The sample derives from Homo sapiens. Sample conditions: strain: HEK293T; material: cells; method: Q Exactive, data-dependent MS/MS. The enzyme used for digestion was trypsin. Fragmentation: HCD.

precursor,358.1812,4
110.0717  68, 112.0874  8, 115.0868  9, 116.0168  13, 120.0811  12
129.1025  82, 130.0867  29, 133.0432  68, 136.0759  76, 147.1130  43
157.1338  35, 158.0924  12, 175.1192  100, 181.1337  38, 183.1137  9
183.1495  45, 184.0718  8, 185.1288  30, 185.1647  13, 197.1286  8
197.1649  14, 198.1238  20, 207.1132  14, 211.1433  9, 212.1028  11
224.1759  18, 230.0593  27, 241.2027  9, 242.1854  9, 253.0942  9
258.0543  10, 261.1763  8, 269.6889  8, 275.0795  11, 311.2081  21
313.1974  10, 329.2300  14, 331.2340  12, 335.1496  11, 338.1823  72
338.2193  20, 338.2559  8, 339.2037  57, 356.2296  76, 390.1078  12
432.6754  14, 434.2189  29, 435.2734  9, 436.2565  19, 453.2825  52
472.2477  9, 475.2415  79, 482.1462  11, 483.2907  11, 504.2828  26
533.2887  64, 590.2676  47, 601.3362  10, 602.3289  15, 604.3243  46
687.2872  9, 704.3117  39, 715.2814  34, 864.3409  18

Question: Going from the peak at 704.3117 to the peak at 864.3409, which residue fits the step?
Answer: A difference of 160.0292 is observed; it matches cysteine (C) with carbamidomethylation, residue mass 160.0306.

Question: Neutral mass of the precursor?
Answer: 1428.696 Da, obtained as 4 × (m/z − 1.00728).

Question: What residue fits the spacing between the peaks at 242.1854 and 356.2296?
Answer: The separation is 114.0442, consistent with asparagine (N) at residue mass 114.0429.

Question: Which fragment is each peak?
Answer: 175.1192 is y1, 338.1823 is y2, 475.2415 is y3, 590.2676 is y4, 704.3117 is y5, 864.3409 is y6, 432.6754 is y6 2+, 242.1854 is b2, 356.2296 is b3, 453.2825 is b4, 158.0924 is y1-NH3, 687.2872 is y5-NH3, 224.1759 is b2-H2O, 338.2193 is b3-H2O, 339.2037 is b3-NH3, 435.2734 is b4-H2O, 436.2565 is b4-NH3, 183.1495 is int(PI-CO), 211.1433 is int(PI), 212.1028 is int(NP), 253.0942 is int(DH), 275.0795 is int(C[+57.0215]N), 390.1078 is int(C[+57.0215]ND), 110.0717 is immonium H, 112.0874 is immonium R-NH3, 133.0432 is immonium C(cam), 136.0759 is immonium Y

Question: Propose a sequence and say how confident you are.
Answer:
- KINPIC[+57.0215]NDHYR - 0.99

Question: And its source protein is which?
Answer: Lymphokine-activated killer T-cell-originated protein kinase (PBK, Q96KB5), residues 65 to 75.